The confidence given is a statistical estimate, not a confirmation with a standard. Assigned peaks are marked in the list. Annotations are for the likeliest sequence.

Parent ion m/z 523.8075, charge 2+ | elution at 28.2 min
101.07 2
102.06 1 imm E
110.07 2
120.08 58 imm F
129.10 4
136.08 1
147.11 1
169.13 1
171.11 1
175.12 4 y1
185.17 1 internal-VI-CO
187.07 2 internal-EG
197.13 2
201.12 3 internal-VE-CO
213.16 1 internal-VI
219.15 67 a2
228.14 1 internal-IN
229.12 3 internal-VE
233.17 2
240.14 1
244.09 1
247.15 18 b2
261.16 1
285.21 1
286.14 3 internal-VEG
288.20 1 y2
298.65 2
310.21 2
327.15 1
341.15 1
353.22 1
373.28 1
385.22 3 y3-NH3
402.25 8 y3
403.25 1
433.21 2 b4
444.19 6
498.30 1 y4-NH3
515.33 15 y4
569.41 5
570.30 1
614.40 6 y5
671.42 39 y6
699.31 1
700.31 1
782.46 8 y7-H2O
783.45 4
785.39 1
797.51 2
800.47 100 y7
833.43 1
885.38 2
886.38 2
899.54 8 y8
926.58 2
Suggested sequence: FVEGVINLR
How sure: 99%
Molecular formula: C48H79N13O13
Theoretical neutral mass: 1045.5920 Da
Precursor mass error: +8.0 ppm
Explained intensity: 85%
Bond coverage: 8 of 8
Termini: one end was not made by the enzyme

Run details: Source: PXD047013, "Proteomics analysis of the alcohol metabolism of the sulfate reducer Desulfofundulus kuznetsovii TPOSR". organism=Desulfofundulus sp. TPOSR. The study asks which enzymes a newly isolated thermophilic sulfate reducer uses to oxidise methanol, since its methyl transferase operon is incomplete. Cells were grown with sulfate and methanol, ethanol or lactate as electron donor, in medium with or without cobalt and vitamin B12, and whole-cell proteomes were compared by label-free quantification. The sample: strain: TPOSR (DSM 110707); genome: GCF_011393055.1; material: cells; time: mid-exponential phase. Digestion: trypsin. The mass spectrometer used was Orbitrap Exploris 480, with HCD as the fragmentation method.